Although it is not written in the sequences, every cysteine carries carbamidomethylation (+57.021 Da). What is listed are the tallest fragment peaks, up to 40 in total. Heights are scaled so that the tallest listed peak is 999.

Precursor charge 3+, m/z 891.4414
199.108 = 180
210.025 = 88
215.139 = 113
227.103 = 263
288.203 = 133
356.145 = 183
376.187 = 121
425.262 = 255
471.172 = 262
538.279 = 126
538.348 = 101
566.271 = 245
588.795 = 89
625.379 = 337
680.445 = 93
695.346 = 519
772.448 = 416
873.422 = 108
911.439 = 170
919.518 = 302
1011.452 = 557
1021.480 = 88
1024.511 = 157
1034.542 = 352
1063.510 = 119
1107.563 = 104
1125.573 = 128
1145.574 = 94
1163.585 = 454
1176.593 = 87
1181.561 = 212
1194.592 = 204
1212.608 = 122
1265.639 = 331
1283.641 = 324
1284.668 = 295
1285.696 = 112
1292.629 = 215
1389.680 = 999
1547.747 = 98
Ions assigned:
int PE-CO: 199.11
a2: 215.14
int PE: 227.10
y2: 288.20
int PEE: 356.15
y3: 425.26
int PEED: 471.17
a4: 538.28
y4: 538.35
b4: 566.27
y5: 625.38
y11++: 695.35
y6: 772.45
b7: 911.44
y7: 919.52
y8: 1034.54
b9-H2O: 1107.56
b9: 1125.57
y9-H2O: 1145.57
y9: 1163.59
b10-H2O: 1194.59
b10: 1212.61
b11-H2O: 1265.64
b11: 1283.64
y10: 1292.63
y11: 1389.68
y13: 1547.75
Best candidate: LEWHPFTLTSAPEEDFFSIHIR - 99%
Modified residues: none | Observed mass: 2671.302 Da

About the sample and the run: Sample species: Homo sapiens. Sample details: material: lung tissue; clinical group: lung adenocarcinoma tumor; method: nanoLC-MS/MS, Q Exactive Plus, data-dependent, label-free. Fragmentation: HCD.